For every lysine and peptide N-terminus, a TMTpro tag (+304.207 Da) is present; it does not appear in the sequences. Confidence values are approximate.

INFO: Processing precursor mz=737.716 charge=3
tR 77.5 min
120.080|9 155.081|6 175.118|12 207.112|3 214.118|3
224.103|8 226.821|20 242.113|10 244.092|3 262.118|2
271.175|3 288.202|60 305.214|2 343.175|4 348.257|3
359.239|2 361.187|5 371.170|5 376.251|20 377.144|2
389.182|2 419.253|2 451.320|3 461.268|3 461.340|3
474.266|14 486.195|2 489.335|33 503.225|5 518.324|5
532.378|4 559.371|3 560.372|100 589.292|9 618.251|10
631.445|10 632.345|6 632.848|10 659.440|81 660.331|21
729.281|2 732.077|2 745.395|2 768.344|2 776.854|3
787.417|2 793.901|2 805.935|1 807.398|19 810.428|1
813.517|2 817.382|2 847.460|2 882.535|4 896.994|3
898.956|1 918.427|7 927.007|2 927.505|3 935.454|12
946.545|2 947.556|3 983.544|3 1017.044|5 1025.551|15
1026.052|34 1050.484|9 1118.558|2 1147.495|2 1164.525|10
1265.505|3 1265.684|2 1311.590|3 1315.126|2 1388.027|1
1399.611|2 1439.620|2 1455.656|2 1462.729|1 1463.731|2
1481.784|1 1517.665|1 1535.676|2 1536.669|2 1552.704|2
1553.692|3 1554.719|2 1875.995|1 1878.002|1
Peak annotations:
mz,ion
175.118,y1+
288.202,y2+
474.266,y4+
589.292,y5+
660.331,y6+
807.398,y7+
935.454,y8+
1050.484,y9+
1164.525,y10+
1311.590,y11+
1455.656,y13+
1552.704,y14+
776.854,y14++
376.251,b1+
489.335,b2+
560.372,b3+
659.440,b4+
813.517,b6+
271.175,y2-NH3+
918.427,y8-NH3+
1147.495,y10-NH3+
1535.676,y14-NH3+
768.344,y14-NH3++
817.382,y15-H2O++
882.535,b7-H2O+
348.257,a1+
461.340,a2+
532.378,a3+
631.445,a4+
155.081,int. PG
224.103,int. PGS-H2O
242.113,int. PGS
244.092,int. DQ
262.118,int. FN
377.144,int. FND
389.182,int. PGSF
503.225,int. PGSFN
618.251,int. PGSFND
120.080,immonium F
305.214,whole tag
1536.669,y14-NH3+ iso1
Potential peptides:
* AIAVPGSFNDQFADADIR (99%)
Calculated monoisotopic mass: 2210.1292 Da
Share of listed intensity explained: 73%
Bond coverage: 16 of 17
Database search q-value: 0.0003
Observed mass: 2210.126 Da
Order not shown by the fragments: A15-D16

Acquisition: Proteolysis was carried out with trypsin. Instrument for these spectra: Orbitrap Fusion Lumos.